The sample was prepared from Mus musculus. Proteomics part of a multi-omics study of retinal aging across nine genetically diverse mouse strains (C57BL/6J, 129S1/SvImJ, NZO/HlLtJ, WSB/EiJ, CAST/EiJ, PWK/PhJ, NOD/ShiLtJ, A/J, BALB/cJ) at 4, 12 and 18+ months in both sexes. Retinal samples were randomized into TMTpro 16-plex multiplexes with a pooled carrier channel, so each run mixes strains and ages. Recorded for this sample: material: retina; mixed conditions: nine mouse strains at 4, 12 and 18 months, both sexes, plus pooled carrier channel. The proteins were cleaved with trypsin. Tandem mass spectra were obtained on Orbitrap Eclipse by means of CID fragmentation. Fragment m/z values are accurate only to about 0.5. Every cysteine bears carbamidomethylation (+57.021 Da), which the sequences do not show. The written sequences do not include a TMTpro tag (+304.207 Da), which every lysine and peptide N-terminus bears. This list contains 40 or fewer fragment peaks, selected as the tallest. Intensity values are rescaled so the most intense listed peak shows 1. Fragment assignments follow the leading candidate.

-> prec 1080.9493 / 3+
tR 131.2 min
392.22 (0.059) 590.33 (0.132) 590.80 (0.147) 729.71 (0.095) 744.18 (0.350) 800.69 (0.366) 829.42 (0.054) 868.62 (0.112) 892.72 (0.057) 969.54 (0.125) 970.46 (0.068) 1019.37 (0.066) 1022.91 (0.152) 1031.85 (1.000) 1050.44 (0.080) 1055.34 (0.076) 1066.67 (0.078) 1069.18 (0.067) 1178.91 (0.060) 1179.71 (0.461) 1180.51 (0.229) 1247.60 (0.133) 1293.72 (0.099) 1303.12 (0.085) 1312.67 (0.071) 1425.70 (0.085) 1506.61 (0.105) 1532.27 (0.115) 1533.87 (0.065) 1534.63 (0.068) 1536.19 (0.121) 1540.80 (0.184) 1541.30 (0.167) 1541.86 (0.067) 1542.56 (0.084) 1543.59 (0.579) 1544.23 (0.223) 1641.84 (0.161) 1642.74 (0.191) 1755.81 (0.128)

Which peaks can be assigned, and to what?
y8	868.62
y9	969.54
y11	1179.71
y12	1293.72
y16	1641.84
y21^2	1247.60
y22^2	1312.67
y24^2	1425.70
b1	392.22
b8^2	744.18
b9^2	800.69
b10^2	829.42
b24^2	1533.87
b5^2 or y11^2	590.80
b14-H2O^2 or y20-H2O^2	1022.91
b14^2 or y20^2	1031.85
y9 isotope	970.46
y16 isotope	1642.74

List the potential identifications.
1) SLIEKPPILGGSFNPITGTMLSGFR, almost certain

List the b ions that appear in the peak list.
b1, b8, b9, b10 and b24.

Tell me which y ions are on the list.
y8, y9, y11, y12, y16, y21, y22 and y24.

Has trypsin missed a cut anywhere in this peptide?
Count: 0.